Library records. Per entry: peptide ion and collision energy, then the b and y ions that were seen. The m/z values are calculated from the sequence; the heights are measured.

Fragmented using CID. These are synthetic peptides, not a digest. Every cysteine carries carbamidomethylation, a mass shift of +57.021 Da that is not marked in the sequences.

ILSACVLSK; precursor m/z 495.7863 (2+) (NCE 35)
<pre>
147.113;18 y1
227.175;2348 b2
234.145;369 y2
303.668;2 y5 2+
314.207;246 b3
339.186;18 y6 2+
347.229;128 y3
382.702;161 y7 2+
385.245;58 b4
439.244;186 y8 2+
446.297;70 y4
545.275;36 b5
606.328;407 y5
644.344;78 b6
677.365;466 y6
757.428;378 b7
764.397;9999 y7
844.460;57 b8
877.481;345 y8
</pre>

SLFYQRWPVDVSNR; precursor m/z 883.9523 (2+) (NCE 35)
<pre>
289.162;82 y2
348.192;221 b3
376.194;234 y3
393.709;25 y7 2+
475.262;7114 y4
491.251;22 b7 2+
511.255;96 b4
589.311;69 b9 2+
590.289;548 y5
628.828;113 y10 2+
639.314;66 b5
646.825;65 b10 2+
689.358;132 y6
696.359;58 b11 2+
710.360;189 y11 2+
739.875;57 b12 2+
783.894;170 y12 2+
786.410;2697 y7
795.415;1714 b6
796.896;546 b13 2+
840.436;194 y13 2+
972.490;2170 y8
981.494;928 b7
1078.547;61 b8
1128.591;26 y9
1177.615;592 b9
1256.649;29 y10
1292.642;9999 b10
1391.711;514 b11
1478.743;125 b12
1566.781;9 y12
1592.786;526 b13
</pre>

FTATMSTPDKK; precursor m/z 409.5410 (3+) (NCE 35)
<pre>
138.108;237 y2 2+
147.113;139 y1
244.147;489 y4 2+
249.123;1727 b2
275.208;816 y2
294.671;118 y5 2+
320.160;98 b3
338.187;134 y6 2+
390.235;174 y3
403.707;3542 y7 2+
421.208;91 b4
454.231;654 y8 2+
487.287;931 y4
489.750;9999 y9 2+
540.274;3361 y10 2+
540.755;3361 b10 2+
552.249;122 b5
588.335;128 y5
639.281;52 b6
675.367;162 y6
740.328;71 b7
806.408;48 y7
907.455;16 y8
952.408;173 b9
</pre>

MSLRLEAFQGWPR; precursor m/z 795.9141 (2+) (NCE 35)
<pre>
272.172;1595 y2
332.164;125 b3
365.699;86 b6 2+
395.703;69 y6 2+
401.218;123 b7 2+
431.222;37 y7 2+
458.251;644 y3
488.265;2356 b4
515.273;2351 y4
538.781;463 b9 2+
552.285;340 y9 2+
567.292;441 b10 2+
601.349;807 b5
630.336;1294 y10 2+
643.331;1769 y5
660.332;2047 b11 2+
686.878;1284 y11 2+
708.858;584 b12 2+
730.392;7211 b6
730.394;7211 y12 2+
790.399;2070 y6
801.429;553 b7
861.437;9999 y7
948.497;1410 b8
990.479;5878 y8
1076.556;2014 b9
1103.563;7509 y9
1133.577;3112 b10
1259.664;76 y10
1319.656;5190 b11
1372.748;114 y11
1416.709;873 b12
</pre>

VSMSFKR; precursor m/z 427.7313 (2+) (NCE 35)
<pre>
175.119;667 y1
187.108;1052 b2
269.161;152 y4 2+
303.214;402 y2
318.148;42 b3
334.681;6181 y5 2+
340.675;152 b6 2+
378.197;9999 y6 2+
405.180;492 b4
450.282;1260 y3
537.314;4343 y4
552.249;187 b5
668.355;5253 y5
680.344;191 b6
755.387;1979 y6
</pre>